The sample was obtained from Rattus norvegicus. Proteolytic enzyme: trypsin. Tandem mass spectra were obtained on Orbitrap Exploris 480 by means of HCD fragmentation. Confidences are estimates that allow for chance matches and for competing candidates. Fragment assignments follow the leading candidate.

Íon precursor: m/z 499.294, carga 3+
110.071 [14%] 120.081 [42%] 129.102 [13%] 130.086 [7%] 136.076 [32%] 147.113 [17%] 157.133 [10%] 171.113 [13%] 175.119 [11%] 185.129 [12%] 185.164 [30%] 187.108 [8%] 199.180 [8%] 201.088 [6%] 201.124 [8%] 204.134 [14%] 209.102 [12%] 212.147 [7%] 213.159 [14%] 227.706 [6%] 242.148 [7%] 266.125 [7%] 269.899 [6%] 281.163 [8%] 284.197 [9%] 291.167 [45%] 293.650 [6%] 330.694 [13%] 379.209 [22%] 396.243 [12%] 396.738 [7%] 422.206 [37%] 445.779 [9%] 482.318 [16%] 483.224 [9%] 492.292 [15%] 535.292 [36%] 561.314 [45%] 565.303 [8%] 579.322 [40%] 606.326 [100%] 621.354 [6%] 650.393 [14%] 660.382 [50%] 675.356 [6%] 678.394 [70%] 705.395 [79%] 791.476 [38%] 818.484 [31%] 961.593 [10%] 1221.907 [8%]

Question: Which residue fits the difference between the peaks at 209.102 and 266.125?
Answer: The residue matching the gap of 57.023 is glycine (G), residue mass 57.021.

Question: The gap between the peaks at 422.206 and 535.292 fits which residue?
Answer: Observed 113.086, residue mass 113.084, matched to leucine or isoleucine (L/I).

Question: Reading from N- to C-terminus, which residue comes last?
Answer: Lysine, i.e. K.

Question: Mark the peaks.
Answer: 147.113 y1 +K, 204.134 y2 +G, 291.167 y3 +S, 422.206 y4 +M, 535.292 y5 +L, 606.326 y6 +A, 705.395 y7 +V, 818.484 y8 +L, 209.102 b2 +HA, 266.125 b3 +G, 379.209 b4 +I, 492.292 b5 +L, 579.322 b6 +S, 678.394 b7 +V, 791.476 b8 +L, 396.243 b8++, 445.779 b9++ +V, 961.593 b10 +A, 129.102 y1-H2O, 130.086 y1-NH3, 187.108 y2-NH3, 561.314 b6-H2O, 281.163 b6-H2O++, 660.382 b7-H2O, 330.694 b7-H2O++, 157.133 int AL-CO, 171.113 int GI, 185.129 int AL, 185.164 int VL-CO, 201.124 int LS, 213.159 int VL, 242.148 int AGI, 284.197 int GIL, 110.071 imm(H)

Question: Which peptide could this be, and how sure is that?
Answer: HAGILSVLVALMSGK (0.99)